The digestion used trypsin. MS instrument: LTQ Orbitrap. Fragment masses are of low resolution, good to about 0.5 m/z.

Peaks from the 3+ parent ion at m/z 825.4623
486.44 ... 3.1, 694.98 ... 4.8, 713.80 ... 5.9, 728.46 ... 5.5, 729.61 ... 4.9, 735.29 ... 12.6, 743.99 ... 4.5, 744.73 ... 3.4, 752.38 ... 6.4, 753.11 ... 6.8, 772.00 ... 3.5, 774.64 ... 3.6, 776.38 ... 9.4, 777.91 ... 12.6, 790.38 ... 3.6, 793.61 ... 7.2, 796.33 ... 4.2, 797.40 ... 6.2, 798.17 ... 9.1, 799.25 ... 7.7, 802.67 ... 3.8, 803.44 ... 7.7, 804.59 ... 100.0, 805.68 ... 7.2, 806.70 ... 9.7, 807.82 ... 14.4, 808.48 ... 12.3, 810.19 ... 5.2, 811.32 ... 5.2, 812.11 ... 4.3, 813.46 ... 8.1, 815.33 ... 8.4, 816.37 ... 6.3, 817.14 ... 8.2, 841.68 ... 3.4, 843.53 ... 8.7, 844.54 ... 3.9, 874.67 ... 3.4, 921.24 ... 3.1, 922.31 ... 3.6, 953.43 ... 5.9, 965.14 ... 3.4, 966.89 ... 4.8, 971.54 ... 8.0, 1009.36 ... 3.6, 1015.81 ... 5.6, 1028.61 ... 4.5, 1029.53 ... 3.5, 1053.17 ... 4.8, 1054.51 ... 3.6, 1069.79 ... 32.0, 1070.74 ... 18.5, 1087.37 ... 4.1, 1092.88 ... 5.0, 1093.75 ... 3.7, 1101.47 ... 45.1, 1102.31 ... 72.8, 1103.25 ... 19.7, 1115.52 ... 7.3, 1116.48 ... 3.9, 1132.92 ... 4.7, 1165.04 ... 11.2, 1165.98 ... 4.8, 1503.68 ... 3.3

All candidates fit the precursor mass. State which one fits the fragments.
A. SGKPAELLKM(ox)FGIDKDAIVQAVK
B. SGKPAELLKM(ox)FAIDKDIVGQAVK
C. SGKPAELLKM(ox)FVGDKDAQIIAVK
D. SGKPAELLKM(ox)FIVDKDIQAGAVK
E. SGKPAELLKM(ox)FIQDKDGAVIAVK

Choice A (SGKPAELLKM(ox)FGIDKDAIVQAVK). In terms of matched b and y ions, the counts are 17 for A, 9 for B, 9 for C, 9 for D and 10 for E.

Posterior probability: 99%
Labelled peaks: b13^2+ 694.98, y7 728.46, b14^2+ 752.38, y14^2+ 776.38, y21^3+ 777.91, b8 796.33, b15-H2O^2+ or b15-NH3^2+ 807.82, y8 843.53, y8 13C 844.54, y9 971.54, y19^2+ 1053.17, b10-NH3 1054.51, y20^2+ 1101.47, b22^2+ 1165.04, b14 1503.68